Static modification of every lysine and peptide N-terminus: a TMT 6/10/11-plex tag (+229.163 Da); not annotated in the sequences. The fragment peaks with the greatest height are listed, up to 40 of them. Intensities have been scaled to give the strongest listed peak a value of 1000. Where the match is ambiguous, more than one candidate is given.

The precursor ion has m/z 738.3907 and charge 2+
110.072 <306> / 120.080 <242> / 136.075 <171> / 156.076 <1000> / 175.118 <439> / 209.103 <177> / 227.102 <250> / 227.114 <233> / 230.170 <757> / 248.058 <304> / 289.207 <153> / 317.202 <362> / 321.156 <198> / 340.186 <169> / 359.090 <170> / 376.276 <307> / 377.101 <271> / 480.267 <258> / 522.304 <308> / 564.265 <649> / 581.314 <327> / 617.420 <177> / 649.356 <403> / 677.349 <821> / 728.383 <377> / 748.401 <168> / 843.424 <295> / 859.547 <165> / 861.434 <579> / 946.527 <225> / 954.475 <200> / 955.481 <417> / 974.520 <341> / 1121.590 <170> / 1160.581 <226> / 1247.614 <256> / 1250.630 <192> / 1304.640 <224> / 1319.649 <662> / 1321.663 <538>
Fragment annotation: 120.080 = immonium F, 136.075 = immonium Y, 175.118 = y1+, 230.170 = cleaved tag, 289.207 = a1+, 317.202 = b1+, 321.156 = y2-NH3+, 340.186 = int PEL, 480.267 = b2+, 522.304 = y4+, 581.314 = b3+, 728.383 = b4+, 748.401 = y6+, 954.475 = b6+
Peptide: SYTFPELAYR (very strong)
Mods: only the fixed ones
Observed mass: 1474.767 Da

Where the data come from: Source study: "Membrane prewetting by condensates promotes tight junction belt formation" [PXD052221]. The sample was taken from Canis lupus familiaris. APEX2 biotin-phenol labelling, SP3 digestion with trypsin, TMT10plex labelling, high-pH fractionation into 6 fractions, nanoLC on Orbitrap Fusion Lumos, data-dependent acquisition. Conditions of this sample: strain: MDCK-II. Proteolysis was carried out with trypsin. Mass spectrometer: Orbitrap Fusion Lumos.